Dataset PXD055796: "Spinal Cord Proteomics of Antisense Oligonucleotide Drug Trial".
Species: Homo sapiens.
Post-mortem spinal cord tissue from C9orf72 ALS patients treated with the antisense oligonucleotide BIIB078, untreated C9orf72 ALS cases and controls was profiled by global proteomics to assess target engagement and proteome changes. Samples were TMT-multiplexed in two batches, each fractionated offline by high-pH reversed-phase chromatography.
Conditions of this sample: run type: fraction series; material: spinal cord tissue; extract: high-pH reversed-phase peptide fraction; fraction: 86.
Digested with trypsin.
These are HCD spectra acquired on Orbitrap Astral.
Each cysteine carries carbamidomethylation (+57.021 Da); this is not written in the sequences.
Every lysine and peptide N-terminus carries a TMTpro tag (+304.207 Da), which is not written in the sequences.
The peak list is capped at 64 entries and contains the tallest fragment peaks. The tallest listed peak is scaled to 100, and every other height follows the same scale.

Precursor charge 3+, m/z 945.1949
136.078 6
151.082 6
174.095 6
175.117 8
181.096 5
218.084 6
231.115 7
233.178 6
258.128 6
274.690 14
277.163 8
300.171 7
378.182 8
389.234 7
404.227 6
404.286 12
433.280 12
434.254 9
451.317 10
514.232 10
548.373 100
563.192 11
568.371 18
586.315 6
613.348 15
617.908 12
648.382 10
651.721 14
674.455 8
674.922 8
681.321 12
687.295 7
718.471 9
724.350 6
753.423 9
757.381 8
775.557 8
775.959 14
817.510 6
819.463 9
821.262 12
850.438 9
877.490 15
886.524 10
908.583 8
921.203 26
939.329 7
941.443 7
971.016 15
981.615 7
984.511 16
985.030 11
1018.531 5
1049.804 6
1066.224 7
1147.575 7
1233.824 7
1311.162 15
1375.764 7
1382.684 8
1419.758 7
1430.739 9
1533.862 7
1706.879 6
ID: KVVEAVNSDSDSEFGIPK
ID confidence: near certain
Next best: none found
Protein: DNA topoisomerase 2-beta (TOP2B, Q02880)
Location: 1515-1532
Neutral mass: 2832.563 Da
Order not shown by the fragments: K1-A5, S8-D9, D11-E13, G15-I16
Ions assigned: 274.690 [y2^2], 433.280 [y5^2], 451.317 [y1], 548.373 [y2], 568.371 [b5^2], 617.908 [b6^2], 674.922 [b7^2], 718.471 [y4], 775.959 [b9^2], 819.463 [b10^2], 941.443 [y15-NH3^2], 985.030 [b13^2], 1533.862 [b9-NH3]